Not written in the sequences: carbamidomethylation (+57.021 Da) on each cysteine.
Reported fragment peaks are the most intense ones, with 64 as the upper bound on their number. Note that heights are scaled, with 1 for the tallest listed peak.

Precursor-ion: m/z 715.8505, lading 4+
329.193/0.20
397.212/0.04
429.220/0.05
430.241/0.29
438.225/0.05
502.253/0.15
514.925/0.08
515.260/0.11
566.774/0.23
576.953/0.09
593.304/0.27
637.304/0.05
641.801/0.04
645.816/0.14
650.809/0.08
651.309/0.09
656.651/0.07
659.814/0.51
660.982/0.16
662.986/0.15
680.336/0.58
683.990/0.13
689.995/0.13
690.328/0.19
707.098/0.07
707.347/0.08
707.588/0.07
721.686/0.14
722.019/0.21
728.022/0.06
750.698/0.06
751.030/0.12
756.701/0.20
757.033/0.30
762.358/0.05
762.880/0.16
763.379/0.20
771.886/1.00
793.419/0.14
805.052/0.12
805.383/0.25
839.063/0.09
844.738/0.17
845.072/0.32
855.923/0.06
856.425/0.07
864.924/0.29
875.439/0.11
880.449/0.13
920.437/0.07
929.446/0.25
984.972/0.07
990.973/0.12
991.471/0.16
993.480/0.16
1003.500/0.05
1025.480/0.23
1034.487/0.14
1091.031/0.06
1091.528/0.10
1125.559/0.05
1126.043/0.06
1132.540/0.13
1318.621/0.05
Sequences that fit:
#1 AAHFFSTLQEWPQTHQASISYTGPR (99%)
Molecular formula: C130H186N36O38 | Explained intensity: 81% | Bonds covered: 12 of 24 | Protein's organism: Mus musculus | Residues whose order the peaks leave open: A1-T7, P12-Q16, G23-R25
Fragment ions: 329.193 = y3, 430.241 = y4, 593.304 = y5, 680.336 = y6, 793.419 = y7, 397.212 = y7^2, 880.449 = y8, 771.886 = y14^2, 514.925 = y14^3, 864.924 = y15^2, 576.953 = y15^3, 929.446 = y16^2, 993.480 = y17^2, 762.358 = b7, 875.439 = b8, 438.225 = b8^2, 1003.500 = b9, 502.253 = b9^2, 1132.540 = b10, 566.774 = b10^2, 1318.621 = b11, 659.814 = b11^2, 637.304 = b16^3, 990.973 = b17^2, 660.982 = b17^3, 1034.487 = b18^2, 689.995 = b18^3, 1091.031 = b19^2, 756.701 = b20^3, 844.738 = b22^3, 762.880 = y14-H2O^2, 855.923 = y15-H2O^2, 920.437 = y16-H2O^2, 984.972 = y17-NH3^2, 1091.528 = y19-H2O^2, 429.220 = b8-H2O^2, 650.809 = b11-H2O^2, 1025.480 = b18-H2O^2, 515.260 = y14^3 13C, 651.309 = b11-H2O^2 13C, 690.328 = b18^3 13C, 757.033 = b20^3 13C, 763.379 = y14-H2O^2 13C, 845.072 = b22^3 13C, 856.425 = y15-H2O^2 13C, 991.471 = b17^2 13C

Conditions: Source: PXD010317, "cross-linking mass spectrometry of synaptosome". Taxon: Mus musculus. Cross-linking mass spectrometry with the MS-cleavable cross-linker DSSO was used to map protein-protein interactions and complex architecture in synaptosome and microsome fractions from mouse hippocampus and cerebellum. Each preparation was fractionated by strong cation exchange and the later, higher-charged fractions were analysed by LC-MS. Enzymatic digestion was performed using trypsin. These are CID spectra acquired on LTQ Orbitrap Elite.